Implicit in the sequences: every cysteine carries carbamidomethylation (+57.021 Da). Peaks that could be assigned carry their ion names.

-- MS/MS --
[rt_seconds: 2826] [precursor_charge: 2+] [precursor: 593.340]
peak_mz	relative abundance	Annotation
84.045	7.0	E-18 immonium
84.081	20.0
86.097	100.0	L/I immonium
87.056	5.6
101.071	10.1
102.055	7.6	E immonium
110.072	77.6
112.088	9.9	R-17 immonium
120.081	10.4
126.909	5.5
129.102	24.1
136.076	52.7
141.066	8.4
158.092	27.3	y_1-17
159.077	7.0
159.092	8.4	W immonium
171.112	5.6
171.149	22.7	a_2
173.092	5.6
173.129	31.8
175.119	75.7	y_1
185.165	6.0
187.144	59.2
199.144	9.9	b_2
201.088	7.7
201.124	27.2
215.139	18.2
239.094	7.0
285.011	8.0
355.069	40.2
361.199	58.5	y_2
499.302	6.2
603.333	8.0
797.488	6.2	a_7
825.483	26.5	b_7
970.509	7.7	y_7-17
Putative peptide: VVLRDIEWR
Match confidence: 98%
Molecular formula: C54H88N16O14
Monoisotopic mass: 1184.6666 Da
Backbone bonds with an ion: 3 of 8
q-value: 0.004
Observed mass: 1184.665 Da

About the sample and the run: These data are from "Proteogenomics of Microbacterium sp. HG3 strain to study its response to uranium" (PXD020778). Material from Microbacterium sp. was analysed. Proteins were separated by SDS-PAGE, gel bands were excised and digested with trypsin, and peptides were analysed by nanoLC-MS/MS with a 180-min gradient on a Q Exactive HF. Sample details: strain: HG3. Digested with trypsin. The instrument in this experiment was Q Exactive HF.